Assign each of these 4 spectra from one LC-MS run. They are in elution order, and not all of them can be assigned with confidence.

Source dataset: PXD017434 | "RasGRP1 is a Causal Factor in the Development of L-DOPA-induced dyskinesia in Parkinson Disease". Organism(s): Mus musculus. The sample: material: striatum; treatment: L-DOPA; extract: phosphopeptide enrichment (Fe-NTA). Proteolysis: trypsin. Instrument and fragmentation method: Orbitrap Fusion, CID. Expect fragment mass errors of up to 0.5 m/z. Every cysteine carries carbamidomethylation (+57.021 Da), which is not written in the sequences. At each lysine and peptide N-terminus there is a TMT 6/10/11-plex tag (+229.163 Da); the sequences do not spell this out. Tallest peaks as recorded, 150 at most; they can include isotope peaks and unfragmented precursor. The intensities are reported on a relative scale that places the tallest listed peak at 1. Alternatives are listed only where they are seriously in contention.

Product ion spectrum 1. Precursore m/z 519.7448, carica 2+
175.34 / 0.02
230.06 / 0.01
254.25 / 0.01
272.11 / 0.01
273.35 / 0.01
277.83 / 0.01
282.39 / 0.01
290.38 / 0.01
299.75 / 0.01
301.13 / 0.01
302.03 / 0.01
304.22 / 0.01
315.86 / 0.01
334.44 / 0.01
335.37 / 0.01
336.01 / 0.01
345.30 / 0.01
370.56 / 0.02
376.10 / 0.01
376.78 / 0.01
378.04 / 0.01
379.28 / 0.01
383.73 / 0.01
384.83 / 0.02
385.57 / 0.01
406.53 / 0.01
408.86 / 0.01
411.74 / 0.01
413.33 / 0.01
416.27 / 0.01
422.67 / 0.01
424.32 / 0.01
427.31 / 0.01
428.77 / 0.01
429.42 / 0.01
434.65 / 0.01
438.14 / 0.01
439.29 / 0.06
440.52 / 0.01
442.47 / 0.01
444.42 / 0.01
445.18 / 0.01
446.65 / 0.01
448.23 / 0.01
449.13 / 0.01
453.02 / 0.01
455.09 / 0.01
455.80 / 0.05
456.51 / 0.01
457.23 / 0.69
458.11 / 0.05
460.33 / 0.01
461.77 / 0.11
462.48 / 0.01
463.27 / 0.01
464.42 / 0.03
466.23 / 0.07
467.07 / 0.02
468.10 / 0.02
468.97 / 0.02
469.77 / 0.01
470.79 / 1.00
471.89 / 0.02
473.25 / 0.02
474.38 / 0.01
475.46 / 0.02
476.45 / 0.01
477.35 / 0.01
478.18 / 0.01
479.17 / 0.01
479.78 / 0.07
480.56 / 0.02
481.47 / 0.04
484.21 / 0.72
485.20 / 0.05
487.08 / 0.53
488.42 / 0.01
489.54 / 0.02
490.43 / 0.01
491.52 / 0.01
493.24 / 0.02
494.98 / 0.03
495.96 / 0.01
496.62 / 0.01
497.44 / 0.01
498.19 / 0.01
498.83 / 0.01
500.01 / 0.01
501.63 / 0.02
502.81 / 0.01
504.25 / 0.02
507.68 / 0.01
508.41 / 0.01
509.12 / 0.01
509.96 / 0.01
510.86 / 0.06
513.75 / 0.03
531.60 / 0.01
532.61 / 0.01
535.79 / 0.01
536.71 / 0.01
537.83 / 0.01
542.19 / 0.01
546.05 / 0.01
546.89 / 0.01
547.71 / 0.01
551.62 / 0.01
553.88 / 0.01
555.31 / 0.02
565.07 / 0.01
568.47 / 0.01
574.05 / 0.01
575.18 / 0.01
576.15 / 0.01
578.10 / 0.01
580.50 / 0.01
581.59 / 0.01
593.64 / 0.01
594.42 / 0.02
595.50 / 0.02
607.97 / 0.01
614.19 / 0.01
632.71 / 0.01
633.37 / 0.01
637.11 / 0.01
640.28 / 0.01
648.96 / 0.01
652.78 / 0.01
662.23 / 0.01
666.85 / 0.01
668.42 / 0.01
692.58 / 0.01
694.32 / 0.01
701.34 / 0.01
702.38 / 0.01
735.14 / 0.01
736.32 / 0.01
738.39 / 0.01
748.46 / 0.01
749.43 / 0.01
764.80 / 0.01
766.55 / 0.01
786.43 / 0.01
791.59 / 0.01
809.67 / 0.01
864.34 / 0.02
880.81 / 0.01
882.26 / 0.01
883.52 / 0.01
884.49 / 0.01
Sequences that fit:
- AS(+79.97)SPPDR | tentative
- ASS(+79.97)PPDR | tentative
Localization is not certain.
Fragment assignments (first sequence):
484.21 y4
864.34 b6
466.23 y4-H2O
457.23 b3-H3PO4
470.79 precursor-H3PO4++
510.86 precursor-H2O++
458.11 b3-H3PO4 13C
467.07 y4-H2O 13C
485.20 y4 13C

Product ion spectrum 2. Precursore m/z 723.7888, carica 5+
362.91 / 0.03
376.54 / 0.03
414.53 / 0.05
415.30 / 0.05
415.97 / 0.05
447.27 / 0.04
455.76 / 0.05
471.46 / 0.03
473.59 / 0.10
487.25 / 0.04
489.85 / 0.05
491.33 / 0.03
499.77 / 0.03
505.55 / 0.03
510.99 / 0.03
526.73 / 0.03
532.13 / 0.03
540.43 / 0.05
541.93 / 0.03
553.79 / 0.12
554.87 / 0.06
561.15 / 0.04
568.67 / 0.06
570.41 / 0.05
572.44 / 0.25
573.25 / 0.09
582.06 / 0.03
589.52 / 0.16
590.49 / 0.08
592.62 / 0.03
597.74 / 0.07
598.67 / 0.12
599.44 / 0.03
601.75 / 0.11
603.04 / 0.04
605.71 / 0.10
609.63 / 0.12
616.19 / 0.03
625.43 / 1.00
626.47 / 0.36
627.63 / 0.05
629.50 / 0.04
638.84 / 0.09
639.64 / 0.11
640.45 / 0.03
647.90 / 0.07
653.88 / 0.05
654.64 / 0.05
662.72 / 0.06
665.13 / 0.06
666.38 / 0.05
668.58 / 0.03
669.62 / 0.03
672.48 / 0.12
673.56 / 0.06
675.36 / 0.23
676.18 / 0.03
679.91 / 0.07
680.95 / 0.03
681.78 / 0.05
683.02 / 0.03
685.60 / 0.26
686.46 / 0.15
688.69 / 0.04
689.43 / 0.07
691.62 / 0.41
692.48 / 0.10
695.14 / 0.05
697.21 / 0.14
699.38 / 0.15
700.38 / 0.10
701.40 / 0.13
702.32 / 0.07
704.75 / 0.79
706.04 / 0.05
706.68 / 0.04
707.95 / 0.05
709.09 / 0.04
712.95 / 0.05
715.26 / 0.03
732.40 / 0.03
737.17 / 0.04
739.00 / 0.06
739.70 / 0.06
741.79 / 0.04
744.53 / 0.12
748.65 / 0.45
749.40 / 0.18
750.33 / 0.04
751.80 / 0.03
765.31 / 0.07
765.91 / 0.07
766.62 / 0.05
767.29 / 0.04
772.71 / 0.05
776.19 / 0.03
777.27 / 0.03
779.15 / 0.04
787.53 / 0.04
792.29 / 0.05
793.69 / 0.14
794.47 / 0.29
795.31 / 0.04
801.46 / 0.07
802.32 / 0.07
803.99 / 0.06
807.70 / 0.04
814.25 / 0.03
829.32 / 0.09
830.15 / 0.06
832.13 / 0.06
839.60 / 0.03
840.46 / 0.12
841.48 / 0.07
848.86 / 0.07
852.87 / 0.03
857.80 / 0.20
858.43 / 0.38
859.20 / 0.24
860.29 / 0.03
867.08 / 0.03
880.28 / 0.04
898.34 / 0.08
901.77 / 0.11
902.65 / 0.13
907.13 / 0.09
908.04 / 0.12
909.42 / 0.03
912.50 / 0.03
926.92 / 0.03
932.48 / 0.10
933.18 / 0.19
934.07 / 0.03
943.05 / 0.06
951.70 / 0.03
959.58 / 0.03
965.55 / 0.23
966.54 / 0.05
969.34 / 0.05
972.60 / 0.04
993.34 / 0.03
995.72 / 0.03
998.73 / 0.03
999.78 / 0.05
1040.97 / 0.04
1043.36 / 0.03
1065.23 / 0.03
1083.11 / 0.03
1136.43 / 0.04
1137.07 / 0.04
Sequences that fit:
- GGAPLPPS(+79.97)GSKDQAVGAGGEFGGHDKPK | tentative
- GGAPLPPSGS(+79.97)KDQAVGAGGEFGGHDKPK | tentative
Localization is not certain.
Fragment assignments (first sequence):
672.48 y8++
415.30 b3 +GGA
625.43 b5 +PL
744.53 b11++
829.32 y18+++ or y12++
858.43 y19+++ or b24-H3PO4+++
626.47 b5 13C

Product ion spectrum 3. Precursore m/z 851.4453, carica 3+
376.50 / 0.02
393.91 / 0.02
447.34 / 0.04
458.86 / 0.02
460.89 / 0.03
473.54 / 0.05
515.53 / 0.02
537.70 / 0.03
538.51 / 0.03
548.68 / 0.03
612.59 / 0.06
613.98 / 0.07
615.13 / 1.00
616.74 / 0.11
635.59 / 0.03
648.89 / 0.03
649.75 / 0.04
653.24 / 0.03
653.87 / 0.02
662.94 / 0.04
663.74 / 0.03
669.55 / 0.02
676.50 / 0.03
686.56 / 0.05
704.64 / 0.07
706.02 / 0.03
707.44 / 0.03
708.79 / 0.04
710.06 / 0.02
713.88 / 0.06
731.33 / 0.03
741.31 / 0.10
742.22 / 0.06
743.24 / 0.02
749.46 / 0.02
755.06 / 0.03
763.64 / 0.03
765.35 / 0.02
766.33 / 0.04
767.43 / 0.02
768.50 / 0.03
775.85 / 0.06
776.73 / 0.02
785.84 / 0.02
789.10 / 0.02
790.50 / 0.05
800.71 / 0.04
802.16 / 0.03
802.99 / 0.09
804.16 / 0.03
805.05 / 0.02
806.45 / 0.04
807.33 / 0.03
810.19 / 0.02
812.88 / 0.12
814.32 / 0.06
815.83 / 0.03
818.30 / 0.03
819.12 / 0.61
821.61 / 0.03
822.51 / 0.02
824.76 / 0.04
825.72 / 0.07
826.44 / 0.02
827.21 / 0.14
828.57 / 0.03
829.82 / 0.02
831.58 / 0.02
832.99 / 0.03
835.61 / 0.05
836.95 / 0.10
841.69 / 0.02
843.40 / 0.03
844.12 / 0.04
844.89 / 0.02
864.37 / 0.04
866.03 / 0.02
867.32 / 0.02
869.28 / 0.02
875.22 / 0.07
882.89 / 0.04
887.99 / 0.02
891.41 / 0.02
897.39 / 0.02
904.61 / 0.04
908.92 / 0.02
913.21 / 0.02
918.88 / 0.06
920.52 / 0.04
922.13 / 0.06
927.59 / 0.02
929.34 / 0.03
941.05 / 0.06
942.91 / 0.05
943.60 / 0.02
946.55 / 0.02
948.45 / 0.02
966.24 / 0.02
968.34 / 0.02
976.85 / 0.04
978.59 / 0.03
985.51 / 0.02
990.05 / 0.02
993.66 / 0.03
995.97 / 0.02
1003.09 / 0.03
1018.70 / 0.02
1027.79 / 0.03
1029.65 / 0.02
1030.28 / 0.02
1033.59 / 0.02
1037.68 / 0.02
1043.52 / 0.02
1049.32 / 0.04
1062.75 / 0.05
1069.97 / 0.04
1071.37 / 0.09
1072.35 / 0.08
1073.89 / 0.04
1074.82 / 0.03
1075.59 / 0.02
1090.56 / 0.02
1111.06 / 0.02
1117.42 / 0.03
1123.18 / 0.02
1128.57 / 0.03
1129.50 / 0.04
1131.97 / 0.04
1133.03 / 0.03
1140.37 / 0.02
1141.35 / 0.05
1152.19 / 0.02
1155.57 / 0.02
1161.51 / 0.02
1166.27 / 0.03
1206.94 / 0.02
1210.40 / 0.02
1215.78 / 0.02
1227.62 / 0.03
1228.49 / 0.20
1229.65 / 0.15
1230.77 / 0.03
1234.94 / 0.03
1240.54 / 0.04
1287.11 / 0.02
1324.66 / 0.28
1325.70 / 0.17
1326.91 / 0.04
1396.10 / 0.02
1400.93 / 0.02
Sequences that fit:
- AAGPPT(+79.97)PGLGPVPGPGPGPGPGSVPR | good
Fragment assignments:
766.33 y8
1228.49 y14
615.13 y14++
741.31 y17++ +GPV
1071.37 b9
1128.57 b10 +G
1324.66 b12 +PV
819.12 precursor-H3PO4+++
767.43 y8 13C
1229.65 y14 13C
1325.70 b12 13C

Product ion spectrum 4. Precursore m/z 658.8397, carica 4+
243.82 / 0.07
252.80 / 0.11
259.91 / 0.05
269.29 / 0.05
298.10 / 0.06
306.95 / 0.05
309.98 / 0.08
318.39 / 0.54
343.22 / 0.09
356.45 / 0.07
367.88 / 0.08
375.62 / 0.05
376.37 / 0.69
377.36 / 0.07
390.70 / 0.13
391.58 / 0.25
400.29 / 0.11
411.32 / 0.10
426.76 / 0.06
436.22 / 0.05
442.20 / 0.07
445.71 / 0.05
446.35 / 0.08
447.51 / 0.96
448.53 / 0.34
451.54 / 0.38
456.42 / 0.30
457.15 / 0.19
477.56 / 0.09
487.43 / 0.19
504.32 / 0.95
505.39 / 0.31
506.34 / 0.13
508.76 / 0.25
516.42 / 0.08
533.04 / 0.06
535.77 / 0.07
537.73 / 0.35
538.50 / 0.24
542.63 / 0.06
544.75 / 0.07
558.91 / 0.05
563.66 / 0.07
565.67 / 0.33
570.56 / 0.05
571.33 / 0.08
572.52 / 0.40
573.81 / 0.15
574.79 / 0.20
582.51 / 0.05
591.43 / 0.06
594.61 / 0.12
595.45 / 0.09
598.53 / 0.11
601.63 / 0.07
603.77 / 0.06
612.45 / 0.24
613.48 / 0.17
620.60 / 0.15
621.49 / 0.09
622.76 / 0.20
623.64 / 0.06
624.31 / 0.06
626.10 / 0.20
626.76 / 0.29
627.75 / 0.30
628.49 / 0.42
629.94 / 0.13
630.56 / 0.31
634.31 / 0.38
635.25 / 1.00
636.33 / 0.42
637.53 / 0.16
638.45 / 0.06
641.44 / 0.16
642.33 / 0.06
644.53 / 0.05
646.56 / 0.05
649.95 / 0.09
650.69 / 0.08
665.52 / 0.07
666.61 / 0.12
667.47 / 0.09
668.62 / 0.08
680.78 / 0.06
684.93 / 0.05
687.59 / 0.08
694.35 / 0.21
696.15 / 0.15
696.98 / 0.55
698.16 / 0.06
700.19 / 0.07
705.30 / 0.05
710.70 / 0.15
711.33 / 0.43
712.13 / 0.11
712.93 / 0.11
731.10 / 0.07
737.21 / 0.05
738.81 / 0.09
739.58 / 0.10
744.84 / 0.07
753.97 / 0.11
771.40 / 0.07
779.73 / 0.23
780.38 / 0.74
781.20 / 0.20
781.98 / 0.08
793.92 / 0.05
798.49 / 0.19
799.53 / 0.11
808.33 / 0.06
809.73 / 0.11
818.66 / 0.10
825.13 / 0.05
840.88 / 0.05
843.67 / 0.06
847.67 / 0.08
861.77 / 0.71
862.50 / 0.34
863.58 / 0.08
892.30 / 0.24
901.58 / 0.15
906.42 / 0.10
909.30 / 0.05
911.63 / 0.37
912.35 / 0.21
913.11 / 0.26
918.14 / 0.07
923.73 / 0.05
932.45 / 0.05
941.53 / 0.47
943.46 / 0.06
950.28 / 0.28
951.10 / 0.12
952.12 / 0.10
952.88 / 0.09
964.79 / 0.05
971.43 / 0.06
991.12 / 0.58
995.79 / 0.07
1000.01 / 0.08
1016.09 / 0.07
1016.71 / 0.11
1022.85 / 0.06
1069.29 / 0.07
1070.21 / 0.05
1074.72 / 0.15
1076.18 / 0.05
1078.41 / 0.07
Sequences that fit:
- LPTAVSLYS(+79.97)PTDEQSVMQK | fair
- LPTAVSLYSPTDEQS(+79.97)VMQK | speculative
- LPTAVSLYSPT(+79.97)DEQSVMQK | speculative
Localization is not certain.
Fragment assignments (first sequence):
376.37 y1 +K
504.32 y2 +Q
635.25 y3 +M
318.39 y3++
861.77 y12++
343.22 b1 +L
798.49 b6
911.63 b7 +L
1074.72 b8 +Y
906.42 b14++
572.52 b9-H3PO4++
612.45 b4 or b9-H2O++
711.33 b5 or b11-H2O++
634.31 precursor-H3PO4++++
377.36 y1 13C
505.39 y2 13C
636.33 y3 13C
799.53 b6 13C